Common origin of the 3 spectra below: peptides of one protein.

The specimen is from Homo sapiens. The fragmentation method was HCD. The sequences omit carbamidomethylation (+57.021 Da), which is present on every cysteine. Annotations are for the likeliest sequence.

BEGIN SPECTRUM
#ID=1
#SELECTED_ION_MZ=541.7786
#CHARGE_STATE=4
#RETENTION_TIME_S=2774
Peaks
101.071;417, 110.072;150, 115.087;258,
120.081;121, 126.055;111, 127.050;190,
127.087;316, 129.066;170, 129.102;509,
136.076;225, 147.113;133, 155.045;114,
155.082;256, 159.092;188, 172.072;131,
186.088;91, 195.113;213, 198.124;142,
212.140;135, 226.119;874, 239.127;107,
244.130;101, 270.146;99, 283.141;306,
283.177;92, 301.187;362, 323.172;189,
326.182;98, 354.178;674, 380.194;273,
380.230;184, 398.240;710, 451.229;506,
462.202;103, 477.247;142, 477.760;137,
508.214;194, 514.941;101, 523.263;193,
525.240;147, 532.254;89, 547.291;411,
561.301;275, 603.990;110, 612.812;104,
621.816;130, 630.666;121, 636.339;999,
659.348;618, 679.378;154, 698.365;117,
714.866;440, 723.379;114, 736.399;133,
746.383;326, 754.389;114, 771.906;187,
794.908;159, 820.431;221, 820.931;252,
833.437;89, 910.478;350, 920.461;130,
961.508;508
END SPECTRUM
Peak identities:
  147.113 y(1)
  301.187 y(3)
  398.240 y(4)
  679.378 y(7)
  736.399 y(8)
  961.508 y(10)
  659.348 y(14)++
  723.379 y(15)++
  771.906 y(16)++
  514.941 y(16)+++
  820.431 y(17)++
  547.291 y(17)+++
  172.072 b(2)
  525.240 b(6)
  129.102 y(1)-H2O
  283.177 y(3)-H2O
  380.230 y(4)-H2O
  155.045 b(2)-NH3
  508.214 b(6)-NH3
  226.119 internal-GAP
  283.141 internal-PQG
  323.172 internal-PPQ
  354.178 internal-PQGA
  380.194 internal-PPQG
  451.229 internal-PQGAP
  477.247 internal-PQGPP
  101.071 immonium Q
  820.931 y(17)++ isotope
What it could be:
1. GNPQGAPPQGGNKPQGPPSPPGK | confident, 99%

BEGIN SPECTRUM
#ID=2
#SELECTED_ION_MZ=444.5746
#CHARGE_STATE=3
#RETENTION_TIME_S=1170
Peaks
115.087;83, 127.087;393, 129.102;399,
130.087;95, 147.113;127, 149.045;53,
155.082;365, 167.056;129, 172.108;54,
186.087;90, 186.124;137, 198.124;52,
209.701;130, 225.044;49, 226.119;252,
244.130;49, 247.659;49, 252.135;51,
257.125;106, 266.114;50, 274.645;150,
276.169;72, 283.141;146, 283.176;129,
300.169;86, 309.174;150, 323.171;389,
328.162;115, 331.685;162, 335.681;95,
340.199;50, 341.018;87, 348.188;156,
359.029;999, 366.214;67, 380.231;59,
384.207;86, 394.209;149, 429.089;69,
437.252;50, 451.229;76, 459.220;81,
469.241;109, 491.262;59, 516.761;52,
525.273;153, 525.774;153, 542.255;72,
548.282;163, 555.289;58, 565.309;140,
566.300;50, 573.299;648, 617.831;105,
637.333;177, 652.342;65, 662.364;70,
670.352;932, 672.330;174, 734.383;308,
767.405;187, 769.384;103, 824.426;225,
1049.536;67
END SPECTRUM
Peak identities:
  147.113 y(1)
  348.188 y(4)
  573.299 y(6)
  670.352 y(7)
  335.681 y(7)++
  767.405 y(8)
  384.207 y(8)++
  824.426 y(9)
  1049.536 y(11)
  525.273 y(11)++
  617.831 y(13)++
  155.082 b(2)
  283.176 b(3)
  380.231 b(4)
  565.309 b(6)
  662.364 b(7)
  331.685 b(7)++
  129.102 y(1)-H2O
  130.087 y(1)-NH3
  459.220 y(5)-NH3
  555.289 y(6)-H2O
  652.342 y(7)-H2O
  516.761 y(11)-NH3++
  491.262 b(5)-NH3
  548.282 b(6)-NH3
  274.645 b(6)-NH3++
  323.171 b(7)-NH3++
  127.087 a(2)
  186.087 internal-QG
  186.124 internal-GK
  198.124 internal-PQ-CO
  226.119 internal-PQ
  252.135 internal-GPP
  283.141 internal-PQG
  525.774 y(11)++ isotope
What it could be:
1. PGKPQGPPPQGGSK | confident, 99%

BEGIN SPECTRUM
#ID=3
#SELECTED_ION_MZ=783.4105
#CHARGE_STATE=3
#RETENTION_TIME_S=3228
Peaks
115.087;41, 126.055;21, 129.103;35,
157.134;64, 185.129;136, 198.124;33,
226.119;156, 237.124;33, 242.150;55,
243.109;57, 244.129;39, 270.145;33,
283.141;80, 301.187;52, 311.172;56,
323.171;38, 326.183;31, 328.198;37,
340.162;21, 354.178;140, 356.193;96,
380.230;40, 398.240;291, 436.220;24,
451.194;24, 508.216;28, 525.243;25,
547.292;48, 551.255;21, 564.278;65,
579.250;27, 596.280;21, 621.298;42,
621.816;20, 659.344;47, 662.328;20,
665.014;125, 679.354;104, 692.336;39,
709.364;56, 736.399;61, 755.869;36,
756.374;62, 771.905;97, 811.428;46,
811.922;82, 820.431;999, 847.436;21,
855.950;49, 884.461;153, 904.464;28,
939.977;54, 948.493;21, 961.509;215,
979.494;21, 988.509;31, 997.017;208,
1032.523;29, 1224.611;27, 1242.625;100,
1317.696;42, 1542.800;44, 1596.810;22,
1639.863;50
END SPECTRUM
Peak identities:
  301.187 y(3)
  398.240 y(4)
  736.399 y(8)
  961.509 y(10)
  1317.696 y(14)
  659.344 y(14)++
  1542.800 y(16)
  771.905 y(16)++
  1639.863 y(17)
  820.431 y(17)++
  855.950 y(18)++
  884.461 y(19)++
  948.493 y(20)++
  997.017 y(21)++
  185.129 b(2)
  242.150 b(3)
  356.193 b(4)
  709.364 b(8)
  129.103 y(1)-H2O
  380.230 y(4)-H2O
  847.436 y(9)-NH3
  811.428 y(17)-H2O++
  811.922 y(17)-NH3++
  939.977 y(20)-NH3++
  988.509 y(21)-NH3++
  436.220 b(5)-NH3
  564.278 b(6)-NH3
  621.298 b(7)-NH3
  692.336 b(8)-NH3
  157.134 a(2)
  328.198 a(4)
  198.124 internal-PQ-CO
  226.119 internal-PQ
  243.109 internal-AGN
  283.141 internal-PQG
  323.171 internal-PPQ
  340.162 internal-NPQ
  354.178 internal-PQGA
  551.255 internal-PPQGGN
What it could be:
1. IAGNPQGAPPQGGNKPQGPPSPPGK | confident, 99%

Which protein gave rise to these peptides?
Basic salivary proline-rich protein 2 (PRB2, P02812).

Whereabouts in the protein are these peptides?
IAGNPQGAPPQGGNKPQGPPSPPGK (32-56), GNPQGAPPQGGNKPQGPPSPPGK (34-56), PGKPQGPPPQGGSK (280-293).

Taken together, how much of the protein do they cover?
39 of the 416 residues, or 9%.